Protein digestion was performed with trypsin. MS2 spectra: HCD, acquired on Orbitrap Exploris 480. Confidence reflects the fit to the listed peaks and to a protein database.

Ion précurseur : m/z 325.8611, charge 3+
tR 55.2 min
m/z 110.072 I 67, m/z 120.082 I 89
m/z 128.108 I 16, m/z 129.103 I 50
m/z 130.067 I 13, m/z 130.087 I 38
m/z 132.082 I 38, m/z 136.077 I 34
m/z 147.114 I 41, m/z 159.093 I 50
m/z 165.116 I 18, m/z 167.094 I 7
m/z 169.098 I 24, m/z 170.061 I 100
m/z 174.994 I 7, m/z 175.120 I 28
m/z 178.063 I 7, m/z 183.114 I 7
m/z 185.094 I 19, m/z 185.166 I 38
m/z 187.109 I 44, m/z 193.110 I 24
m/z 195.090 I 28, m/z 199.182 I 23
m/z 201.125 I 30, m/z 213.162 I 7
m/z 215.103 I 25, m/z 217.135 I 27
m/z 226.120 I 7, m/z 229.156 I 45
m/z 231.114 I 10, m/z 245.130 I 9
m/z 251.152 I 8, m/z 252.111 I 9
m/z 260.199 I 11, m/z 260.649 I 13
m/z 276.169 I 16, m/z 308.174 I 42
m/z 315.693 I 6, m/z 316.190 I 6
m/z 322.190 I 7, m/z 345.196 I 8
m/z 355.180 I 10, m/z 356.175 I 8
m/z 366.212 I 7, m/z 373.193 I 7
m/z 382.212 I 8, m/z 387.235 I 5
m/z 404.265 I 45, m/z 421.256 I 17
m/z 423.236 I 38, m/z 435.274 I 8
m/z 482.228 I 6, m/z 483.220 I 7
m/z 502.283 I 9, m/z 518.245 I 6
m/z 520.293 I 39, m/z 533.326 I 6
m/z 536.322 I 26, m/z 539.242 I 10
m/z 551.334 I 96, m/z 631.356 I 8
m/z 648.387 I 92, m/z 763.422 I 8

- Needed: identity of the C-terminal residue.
  It is lysine (K).

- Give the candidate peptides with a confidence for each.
  - IVDPFTRK	99%

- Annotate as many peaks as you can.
  147.114 (y1) | 404.265 (y3) | 551.334 (y4) | 276.169 (y4 2+) | 648.387 (y5) | 763.422 (y6) | 382.212 (y6 2+) | 213.162 (b2) | 129.103 (y1-H2O) | 130.087 (y1-NH3) | 387.235 (y3-NH3) | 533.326 (y4-H2O) | 631.356 (y5-NH3) | 315.693 (y5-H2O 2+) | 423.236 (y7-NH3 2+) | 185.166 (a2) | 502.283 (PFTR internal) | 120.082 (imm. F)

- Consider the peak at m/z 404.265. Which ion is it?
  That peak, m/z 404.265, is y3: the last 3 residues (TRK), charge 1+.

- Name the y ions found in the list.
  y1, y3, y4, y5 and y6.

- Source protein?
  Small ribosomal subunit protein eS1 (Q64FN2), residues 21 to 28.

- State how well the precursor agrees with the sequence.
  Theoretical m/z = 325.8589, thus error = +6.7 ppm.